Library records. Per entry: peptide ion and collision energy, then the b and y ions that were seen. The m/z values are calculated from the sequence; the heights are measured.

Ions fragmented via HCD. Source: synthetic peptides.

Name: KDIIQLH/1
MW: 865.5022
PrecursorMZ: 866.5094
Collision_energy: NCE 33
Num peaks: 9
156.0768 100 y1
269.1608 24 y2
357.2133 13 b3
397.2194 16 y3
470.2973 11 b4
510.3035 10 y4
598.3559 30 b5
623.3875 15 y5
711.4399 64 b6

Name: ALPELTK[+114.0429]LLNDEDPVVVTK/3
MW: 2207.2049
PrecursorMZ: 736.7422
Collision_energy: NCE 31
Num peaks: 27
147.1128 11 y1
185.1284 31 b2
248.1605 38 y2
321.7129 15 y6^2
347.2289 41 y3
379.2263 2 y7^2
411.2238 6 b4
446.2973 20 y4
524.3079 2 b5
545.3657 4 y5
558.2826 7 y10^2
614.8246 5 y11^2
642.4185 100 y6
757.4454 46 y7
792.4356 9 y13^2
842.9594 22 y14^2
867.4935 2 b7
886.4880 36 y8
899.5015 22 y15^2
964.0228 8 y16^2
980.5775 3 b8
1001.5150 48 y9
1012.5491 80 y17^2
1115.5579 67 y10
1228.6420 19 y11
1341.7261 10 y12
1583.8639 2 y13

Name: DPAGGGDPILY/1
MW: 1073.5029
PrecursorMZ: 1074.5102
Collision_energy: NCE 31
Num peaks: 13
213.0870 19 b2
284.1241 33 b3
295.1652 22 y2
341.1456 17 b4
398.1670 16 b5
408.2493 3 y3
455.1885 79 b6
505.3021 46 y4
570.2155 100 b7
667.2682 24 b8
780.3522 45 b9
791.3934 3 y8
893.4363 21 b10

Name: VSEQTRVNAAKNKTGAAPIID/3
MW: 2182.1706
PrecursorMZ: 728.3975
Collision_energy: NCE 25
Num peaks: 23
134.0448 2 y1
187.1077 5 b2
247.1288 27 y2
457.2657 15 y4
493.2567 3 b9^2
528.3028 2 y5
528.7753 2 b10^2
599.3399 5 y6
701.3577 1 b6
713.8917 3 b13^2
764.4155 2 b14^2
800.4261 2 b7
828.4448 9 b16^2
863.9634 51 b17^2
870.4918 2 y17^2
885.5040 1 y9
912.4897 3 b18^2
969.0318 100 b19^2
985.5061 2 b9
999.5469 5 y10
1025.5739 1 b20^2
1042.5583 3 y20^2
1056.5432 3 b10

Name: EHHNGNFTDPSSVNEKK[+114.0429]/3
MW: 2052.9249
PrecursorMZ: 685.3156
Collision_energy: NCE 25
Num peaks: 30
261.1557 5 y1
267.1088 6 b2
345.1411 2 b6^2
389.2507 5 y2
404.1677 4 b3
409.7220 3 y6^2
418.6754 11 b7^2
469.1992 14 b8^2
501.7644 100 y8^2
518.2106 18 b4
518.2933 6 y3
526.7126 54 b9^2
559.2778 9 y9^2
575.2321 10 b5
618.7551 5 b11^2
632.3362 27 y4
662.2711 4 b12^2
689.2750 7 b6
711.8053 3 b13^2
731.4046 15 y5
768.8267 3 b14^2
818.4366 22 y6
836.3434 8 b7
894.4190 4 y15^2
905.4687 15 y7
937.3911 5 b8
1002.5214 57 y8
1052.4181 57 b9
1117.5483 16 y9
1218.5961 5 y10

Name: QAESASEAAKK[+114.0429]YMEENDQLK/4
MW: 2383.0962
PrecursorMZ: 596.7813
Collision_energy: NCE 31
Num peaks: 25
147.1128 36 y1
200.1030 18 b2
260.1969 14 y2
329.1456 10 b3
388.2554 21 y3
503.2824 23 y4
503.7291 10 y8^2
561.2786 23 y13^3
617.3253 59 y5
633.3035 46 y15^3
656.9825 17 y16^3
685.9932 42 y17^3
706.3297 18 y10^2
729.0074 11 y18^3
746.3679 94 y6
770.3772 46 y11^2
805.8958 84 y12^2
841.4143 100 y13^2
875.4105 98 y7
905.9356 40 y14^2
949.4517 59 y15^2
984.9702 13 y16^2
1006.4510 50 y8
1028.4862 16 y17^2
1169.5143 17 y9

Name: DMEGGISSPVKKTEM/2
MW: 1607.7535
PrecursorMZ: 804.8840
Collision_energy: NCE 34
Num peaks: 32
150.0583 12 y1
247.0747 100 b2
279.1009 7 y2
376.1173 34 b3
380.1486 12 y3
416.7335 10 y7^2
433.1388 10 b4
460.2495 7 y8^2
490.1602 78 b5
503.7655 12 y9^2
508.2436 76 y4
560.3076 5 y10^2
588.8183 12 y11^2
603.2443 20 b6
617.3290 32 y12^2
636.3385 83 y5
665.8372 12 b13^2
681.8503 27 y13^2
690.2763 7 b7
730.3585 15 b14^2
735.4069 7 y6
747.3705 12 y14^2
777.3083 5 b8
832.4597 85 y7
919.4918 34 y8
1006.5237 71 y9
1119.6078 12 y10
1176.6293 15 y11
1229.6195 10 b12
1233.6508 37 y12
1330.6671 2 b13
1362.6934 10 y13

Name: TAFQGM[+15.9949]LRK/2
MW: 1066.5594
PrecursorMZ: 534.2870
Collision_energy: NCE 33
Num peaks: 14
147.1128 26 y1
173.0921 70 b2
303.2139 8 y2
320.1605 11 b3
374.7104 16 y6^2
416.2980 6 y3
448.2446 64 y7^2
483.7631 18 y8^2
563.3334 6 y4
620.3549 100 y5
748.4134 63 y6
895.4818 51 y7
921.4611 15 b8
966.5189 3 y8

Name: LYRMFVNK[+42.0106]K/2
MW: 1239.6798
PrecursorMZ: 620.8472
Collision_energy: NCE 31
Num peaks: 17
147.1128 58 y1
277.1547 6 b2
317.2183 80 y2
431.2613 49 y3
433.2558 26 b3
482.7735 4 y7^2
530.3297 14 y4
547.7944 32 b8^2
564.2963 28 b4
677.3981 13 y5
711.3647 40 b5
808.4386 19 y6
810.4331 77 b6
924.4760 100 b7
964.5397 8 y7
1094.5815 57 b8
1127.6030 7 y8

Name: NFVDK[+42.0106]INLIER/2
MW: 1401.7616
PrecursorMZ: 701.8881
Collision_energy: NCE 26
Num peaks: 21
175.1190 7 y1
262.1186 45 b2
304.1616 14 y2
361.1870 35 b3
417.2456 14 y3
464.2847 3 y7^2
476.2140 5 b4
521.7982 3 y8^2
530.3297 8 y4
571.3324 16 y9^2
644.3726 43 y5
644.8666 7 y10^2
646.3195 10 b5
757.4567 32 y6
759.4036 6 b6
873.4465 2 b7
927.5622 21 y7
986.5306 5 b8
1042.5891 100 y8
1099.6146 2 b9
1141.6576 74 y9

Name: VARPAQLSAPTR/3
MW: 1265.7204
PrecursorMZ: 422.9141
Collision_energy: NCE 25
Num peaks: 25
171.1128 6 b2
175.1190 5 y1
187.1133 16 y3^2
222.6319 4 y4^2
248.1555 2 b5^2
266.1479 2 y5^2
276.1666 2 y2
312.1848 46 b6^2
322.6899 2 y6^2
327.2139 5 b3
368.7269 12 b7^2
373.2194 66 y3
412.2429 10 b8^2
422.2378 3 y8^2
444.2565 42 y4
447.7614 2 b9^2
495.3038 18 b5
531.2885 100 y5
548.8147 12 y10^2
584.3333 27 y11^2
623.3624 74 b6
644.3726 34 y6
736.4464 11 b7
823.4785 4 b8
894.5156 2 b9

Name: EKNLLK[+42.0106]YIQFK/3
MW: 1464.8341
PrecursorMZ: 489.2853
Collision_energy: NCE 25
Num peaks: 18
147.1128 4 y1
258.1448 2 b2
268.1656 6 y4^2
294.1812 11 y2
349.6972 10 y5^2
384.7343 5 b6^2
422.2398 20 y3
434.7500 31 y6^2
466.2660 2 b7^2
485.2718 8 b4
491.2920 7 y7^2
535.3239 39 y4
598.3559 10 b5
668.9030 3 y10^2
698.3872 100 y5
768.4614 6 b6
868.4927 42 y6
931.5247 3 b7

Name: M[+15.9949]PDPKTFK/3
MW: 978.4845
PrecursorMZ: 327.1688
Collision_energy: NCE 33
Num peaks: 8
147.1128 94 y1
245.0954 45 b2
294.1812 82 y2
310.6920 88 y5^2
360.1224 76 b3
395.2289 100 y3
523.3239 85 y4
620.3766 18 y5